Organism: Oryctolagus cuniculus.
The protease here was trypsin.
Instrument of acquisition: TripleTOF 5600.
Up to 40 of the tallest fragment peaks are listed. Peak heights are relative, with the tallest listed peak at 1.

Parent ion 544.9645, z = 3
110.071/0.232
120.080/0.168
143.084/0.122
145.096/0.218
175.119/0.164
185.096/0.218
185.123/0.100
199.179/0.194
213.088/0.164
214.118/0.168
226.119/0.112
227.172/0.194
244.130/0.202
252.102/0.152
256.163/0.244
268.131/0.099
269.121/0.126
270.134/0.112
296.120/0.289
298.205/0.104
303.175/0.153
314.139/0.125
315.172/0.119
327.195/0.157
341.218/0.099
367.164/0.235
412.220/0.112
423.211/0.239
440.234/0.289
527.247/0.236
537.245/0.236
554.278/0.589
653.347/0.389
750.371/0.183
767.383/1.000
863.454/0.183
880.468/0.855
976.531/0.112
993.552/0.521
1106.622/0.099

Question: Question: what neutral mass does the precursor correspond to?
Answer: With 1.00728 as the proton mass, (m/z − 1.00728) × 3 = 1631.872 Da.

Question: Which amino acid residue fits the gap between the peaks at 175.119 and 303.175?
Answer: The separation is 128.056, consistent with glutamine (Q) at residue mass 128.059.

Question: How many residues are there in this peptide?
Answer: It contains 15 residues.

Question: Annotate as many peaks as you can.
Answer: {"y1 +R": 175.119, "y2 +Q": 303.175, "y3 +H": 440.234, "y4 +N": 554.278, "y5 +V": 653.347, "y6 +N": 767.383, "y7 +L": 880.468, "y8 +L": 993.552, "y9 +L": 1106.622, "b2 +DP": 213.088, "b3 +T": 314.139, "b6 +AAA": 527.247, "y3-NH3": 423.211, "y4-NH3": 537.245, "y6-NH3": 750.371, "y7-NH3": 863.454, "y8-NH3": 976.531, "b3-H2O": 296.120, "b4-H2O": 367.164, "internal-LL-CO": 199.179, "internal-NV": 214.118, "internal-TAA-H2O": 226.119, "internal-LL": 227.172, "internal-TAA": 244.130, "internal-AAL": 256.163, "internal-LLN": 341.218, "internal-PTAAA": 412.220, "Imm-H": 110.071}

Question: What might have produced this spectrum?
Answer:
- DPTAAALLLNVNHQR, near certain

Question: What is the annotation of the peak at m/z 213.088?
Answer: The ion observed at m/z 213.088 is b2. It represents the first 2 residues (DP), charge 1+.

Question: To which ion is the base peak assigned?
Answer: The peak at m/z 767.383 is the ion y6, which here means the last 6 residues (NVNHQR), charge 1+.

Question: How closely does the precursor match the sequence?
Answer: From the calculated m/z, 544.9654, an error of -1.6 ppm follows.

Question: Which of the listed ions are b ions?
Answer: b2, b3 and b6.